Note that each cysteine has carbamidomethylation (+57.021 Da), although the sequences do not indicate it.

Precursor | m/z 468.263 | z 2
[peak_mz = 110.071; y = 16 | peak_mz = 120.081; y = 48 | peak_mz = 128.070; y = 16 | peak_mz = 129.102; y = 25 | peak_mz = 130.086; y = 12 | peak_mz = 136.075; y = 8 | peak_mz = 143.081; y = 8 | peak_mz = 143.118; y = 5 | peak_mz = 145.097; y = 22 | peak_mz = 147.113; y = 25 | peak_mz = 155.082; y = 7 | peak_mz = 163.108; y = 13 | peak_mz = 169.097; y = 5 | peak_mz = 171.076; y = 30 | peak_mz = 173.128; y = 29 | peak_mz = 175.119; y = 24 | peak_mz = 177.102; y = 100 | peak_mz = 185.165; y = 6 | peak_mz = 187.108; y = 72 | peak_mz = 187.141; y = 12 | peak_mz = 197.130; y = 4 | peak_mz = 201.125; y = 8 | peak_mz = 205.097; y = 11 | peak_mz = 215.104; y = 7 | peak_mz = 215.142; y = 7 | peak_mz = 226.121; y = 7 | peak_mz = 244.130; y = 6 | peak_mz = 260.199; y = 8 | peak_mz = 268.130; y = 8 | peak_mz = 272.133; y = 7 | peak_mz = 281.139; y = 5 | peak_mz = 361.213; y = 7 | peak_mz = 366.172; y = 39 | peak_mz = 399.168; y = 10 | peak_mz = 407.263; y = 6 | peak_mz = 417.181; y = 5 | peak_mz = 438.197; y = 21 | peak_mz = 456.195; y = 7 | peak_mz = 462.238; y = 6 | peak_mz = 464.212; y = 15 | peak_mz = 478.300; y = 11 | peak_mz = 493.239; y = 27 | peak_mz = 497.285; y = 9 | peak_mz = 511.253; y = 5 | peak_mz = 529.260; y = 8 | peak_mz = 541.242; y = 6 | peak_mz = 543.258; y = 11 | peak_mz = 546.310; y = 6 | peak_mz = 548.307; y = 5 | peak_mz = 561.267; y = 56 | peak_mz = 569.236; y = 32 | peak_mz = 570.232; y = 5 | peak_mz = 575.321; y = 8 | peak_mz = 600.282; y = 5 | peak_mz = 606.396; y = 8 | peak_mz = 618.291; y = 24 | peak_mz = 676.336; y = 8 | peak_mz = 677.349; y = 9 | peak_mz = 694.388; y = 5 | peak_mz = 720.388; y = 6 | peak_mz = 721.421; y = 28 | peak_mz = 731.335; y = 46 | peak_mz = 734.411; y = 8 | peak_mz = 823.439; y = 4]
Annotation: 147.113: y1, 260.199: y2, 407.263: y3, 478.300: y4, 606.396: y5, 721.421: y6, 361.213: y6 2+, 215.104: b2, 529.260: b5, 676.336: b6, 129.102: y1-H2O, 130.086: y1-NH3, 511.253: b5-H2O, 187.108: a2, 120.081: imm(F)
Sequences that fit:
1. DVDKAFLK (0.99)
Calculated mass: 934.5124 Da
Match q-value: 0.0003
Observed mass: 934.511 Da
Residues whose order the peaks leave open: D1-V2

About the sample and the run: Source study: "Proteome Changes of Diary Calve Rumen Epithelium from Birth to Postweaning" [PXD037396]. Biological source: Bos taurus. Rumen epithelium ground in liquid nitrogen, lysed in urea buffer, reduced, alkylated, acetone precipitated, trypsin digested and C18 desalted. Label-free nanoLC-MS/MS on a C18 column with a Q Exactive HF, data-dependent top-40 HCD. Conditions of this sample: strain: Holstein; material: rumen epithelium. The proteins had been digested by trypsin. The instrument was Q Exactive HF, and the fragmentation method was HCD.